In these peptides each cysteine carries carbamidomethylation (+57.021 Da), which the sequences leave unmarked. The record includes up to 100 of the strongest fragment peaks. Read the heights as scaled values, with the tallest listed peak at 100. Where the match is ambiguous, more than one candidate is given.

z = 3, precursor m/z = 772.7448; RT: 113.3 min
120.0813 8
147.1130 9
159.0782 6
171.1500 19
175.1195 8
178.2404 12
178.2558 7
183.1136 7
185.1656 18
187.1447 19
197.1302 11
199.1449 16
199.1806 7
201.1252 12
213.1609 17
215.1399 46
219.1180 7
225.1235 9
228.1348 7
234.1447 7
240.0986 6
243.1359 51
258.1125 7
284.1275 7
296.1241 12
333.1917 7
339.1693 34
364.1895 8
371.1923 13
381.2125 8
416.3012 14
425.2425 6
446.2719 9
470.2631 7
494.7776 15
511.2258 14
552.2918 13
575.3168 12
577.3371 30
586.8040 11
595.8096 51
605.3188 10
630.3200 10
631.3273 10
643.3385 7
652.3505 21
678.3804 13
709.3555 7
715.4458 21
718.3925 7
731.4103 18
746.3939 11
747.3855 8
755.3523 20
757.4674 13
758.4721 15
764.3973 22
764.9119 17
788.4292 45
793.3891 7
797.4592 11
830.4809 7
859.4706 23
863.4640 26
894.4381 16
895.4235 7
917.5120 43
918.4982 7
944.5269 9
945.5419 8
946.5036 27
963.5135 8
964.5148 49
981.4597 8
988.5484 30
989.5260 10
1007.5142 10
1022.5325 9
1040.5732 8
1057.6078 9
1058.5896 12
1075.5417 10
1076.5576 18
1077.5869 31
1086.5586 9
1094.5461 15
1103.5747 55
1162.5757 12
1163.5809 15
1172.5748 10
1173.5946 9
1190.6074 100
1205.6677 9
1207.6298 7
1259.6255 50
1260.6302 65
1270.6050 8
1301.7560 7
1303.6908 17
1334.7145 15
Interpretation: VVLDKQNFLPSESAGGVELSAR
Probability correct: 99%
Monoisotopic mass: 2315.2121 Da; Cleavages seen: 14 of 21; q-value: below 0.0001; Protein: V-type proton ATPase subunit E (vha-8, Q95X44); Protein positions: 165-186; Species: Caenorhabditis elegans; Measured neutral mass: 2315.213 Da
Interpreted peaks: 120.0813 -> immonium F | 171.1500 -> a2 | 175.1195 -> y1 | 199.1449 -> b2 | 333.1917 -> y3 | 446.2719 -> y4 | 575.3168 -> y5 | 630.3200 -> y13++ | 731.4103 -> y7 | 764.9119 -> b14++ | 788.4292 -> y8 | 797.4592 -> b7 | 859.4706 -> y9 | 944.5269 -> b8 | 946.5036 -> y10 | 1040.5732 -> b9-NH3 | 1057.6078 -> b9 | 1075.5417 -> y11 | 1162.5757 -> y12 | 1163.5809 -> y12 isotope | 1259.6255 -> y13 | 1260.6302 -> y13 isotope

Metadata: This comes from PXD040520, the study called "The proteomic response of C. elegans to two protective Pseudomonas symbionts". Organism(s): Caenorhabditis elegans. The sample: material: whole body; genotype: wild type; treatment: Pseudomonas lurida MYb11; time: 12 h post L4 (young adult); medium: peptone-free medium plates. enzyme=trypsin. MS2 spectra: HCD, acquired on Orbitrap Fusion Lumos.